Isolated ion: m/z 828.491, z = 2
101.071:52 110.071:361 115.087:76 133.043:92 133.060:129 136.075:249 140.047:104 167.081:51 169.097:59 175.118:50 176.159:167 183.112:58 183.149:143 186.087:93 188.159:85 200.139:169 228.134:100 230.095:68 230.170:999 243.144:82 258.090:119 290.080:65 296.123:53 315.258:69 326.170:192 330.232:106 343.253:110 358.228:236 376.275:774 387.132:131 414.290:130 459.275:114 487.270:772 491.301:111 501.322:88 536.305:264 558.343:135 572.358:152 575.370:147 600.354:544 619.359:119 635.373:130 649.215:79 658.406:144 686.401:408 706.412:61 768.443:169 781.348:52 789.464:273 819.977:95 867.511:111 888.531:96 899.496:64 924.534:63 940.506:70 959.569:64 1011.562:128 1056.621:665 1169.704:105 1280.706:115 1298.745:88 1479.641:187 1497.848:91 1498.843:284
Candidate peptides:
1. [+229.1629]-QELPAVGLQDK[+229.1629] - secure, 99%
Modifications: a TMT 6/10/11-plex tag on the N-terminus and a TMT 6/10/11-plex tag on K11
Monoisotopic mass: 1654.9660 Da
Bonds covered: 10 of 10
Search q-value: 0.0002
Organism: Nematostella vectensis
Observed mass: 1654.967 Da
Residues whose order the peaks leave open: none
Ions assigned:
230.17: cleaved tag
376.28: y1
487.27: b2
1056.62: y8
600.35: b3
789.46: y5
358.23: b1
768.44: b5
572.36: a3
619.36: y3
1280.71: b10
459.28: a2
867.51: b6
491.30: y2
330.23: a1
1169.70: y9
228.13: internal-AVG
888.53: y6
819.98: precursor-NH3++
1298.75: y10
959.57: y7
924.53: b7
169.10: internal-PA
101.07: immonium Q

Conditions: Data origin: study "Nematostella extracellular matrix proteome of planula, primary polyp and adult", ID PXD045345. Sample species: Nematostella vectensis. Cleaved with trypsin. Acquisition instrument: Q Exactive.